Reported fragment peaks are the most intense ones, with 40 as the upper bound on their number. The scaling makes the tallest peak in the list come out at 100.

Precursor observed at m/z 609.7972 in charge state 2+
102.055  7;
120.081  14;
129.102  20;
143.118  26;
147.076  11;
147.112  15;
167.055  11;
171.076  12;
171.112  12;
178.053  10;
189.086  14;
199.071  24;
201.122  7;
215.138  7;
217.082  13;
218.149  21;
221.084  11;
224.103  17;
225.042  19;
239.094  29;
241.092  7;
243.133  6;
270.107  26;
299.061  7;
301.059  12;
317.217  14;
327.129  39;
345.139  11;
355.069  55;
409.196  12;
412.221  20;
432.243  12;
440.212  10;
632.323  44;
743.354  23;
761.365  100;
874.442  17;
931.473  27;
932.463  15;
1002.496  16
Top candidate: ESAGIEAEDVAK - 0.99
Modifications: none | Molecular formula: C50H83N13O22 | Explained intensity: 64% | Protein: Glycine dehydrogenase (decarboxylating), mitochondrial (gcvP, Q54KM7) | Residues: 858-869 | Measured neutral mass: 1217.580 Da | Residues whose order the peaks leave open: E1-S2, A7-E8
Marked peaks:
m/z 761.37: y7
m/z 632.32: y6
m/z 327.13: b4-18
m/z 931.47: y9
m/z 270.11: b3-18
m/z 143.12: internal GI-28
m/z 199.07: b2-18
m/z 743.35: y7-18
m/z 218.15: y2
m/z 129.10: y1-18
m/z 874.44: y8
m/z 147.11: y1
m/z 317.22: y3
m/z 189.09: a2
m/z 217.08: b2
m/z 432.24: y4
m/z 171.11: internal GI
m/z 345.14: b4
m/z 440.21: b5-18
m/z 102.06: a1
m/z 215.14: internal IE-28
m/z 201.12: y2-17
m/z 243.13: internal IE

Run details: Organisms in this study: Dictyostelium discoideum and Salmonella enterica subsp. enterica serovar Typhimurium str. 14028S. Sample conditions: fraction: gel slice 3. Protein cleavage by trypsin. Spectra from Q Exactive, fragmentation method HCD.